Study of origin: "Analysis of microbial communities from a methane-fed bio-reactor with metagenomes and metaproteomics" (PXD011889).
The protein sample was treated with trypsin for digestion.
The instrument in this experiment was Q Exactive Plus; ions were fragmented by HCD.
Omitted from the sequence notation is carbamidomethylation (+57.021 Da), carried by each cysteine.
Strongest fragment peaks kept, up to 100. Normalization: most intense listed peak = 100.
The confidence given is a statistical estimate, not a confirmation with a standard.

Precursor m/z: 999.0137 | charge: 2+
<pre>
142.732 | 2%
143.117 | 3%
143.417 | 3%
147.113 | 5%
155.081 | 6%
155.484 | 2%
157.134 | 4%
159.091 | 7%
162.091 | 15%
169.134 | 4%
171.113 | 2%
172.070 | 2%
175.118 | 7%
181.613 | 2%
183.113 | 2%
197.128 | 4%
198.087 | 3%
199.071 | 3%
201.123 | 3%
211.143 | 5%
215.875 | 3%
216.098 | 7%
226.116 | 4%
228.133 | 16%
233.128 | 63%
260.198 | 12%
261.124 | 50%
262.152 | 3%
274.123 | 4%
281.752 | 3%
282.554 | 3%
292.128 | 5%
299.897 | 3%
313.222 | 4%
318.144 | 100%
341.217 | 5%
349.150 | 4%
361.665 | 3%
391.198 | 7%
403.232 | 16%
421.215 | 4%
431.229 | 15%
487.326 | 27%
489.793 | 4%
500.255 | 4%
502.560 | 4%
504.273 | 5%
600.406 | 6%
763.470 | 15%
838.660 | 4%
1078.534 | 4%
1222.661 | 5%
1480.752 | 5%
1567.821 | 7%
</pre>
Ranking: {"[Delta:H(2)C(2)]-YAGLSQECLWYIGGIIK": "90%"}
PTMs: an acetaldehyde adduct on the N-terminus
Monoisotopic mass: 1996.0128 Da
Error: +0.0 ppm
Explained intensity: 77%
Bond coverage: 9 of 16
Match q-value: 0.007
Observed mass: 1996.013 Da
Residues whose order the peaks leave open: Y1-A2, S5-E7, C8-W10, G13-I15
Peaks accounted for:
ion	m/z
internal GL-CO	143.117
y1	147.113
imm(W)	159.091
a1	162.091
internal GL	171.113
internal LS-H2O	183.113
internal SQ-H2O	198.087
internal LS	201.123
internal SQ	216.098
internal IGG	228.133
a2	233.128
y2	260.198
b2	261.124
internal CL	274.123
b3	318.144
internal IGGI	341.217
internal YIGG	391.198
a4	403.232
b4	431.229
y5	487.326
b5-H2O	500.255
y6	600.406
y7	763.470
y10	1222.661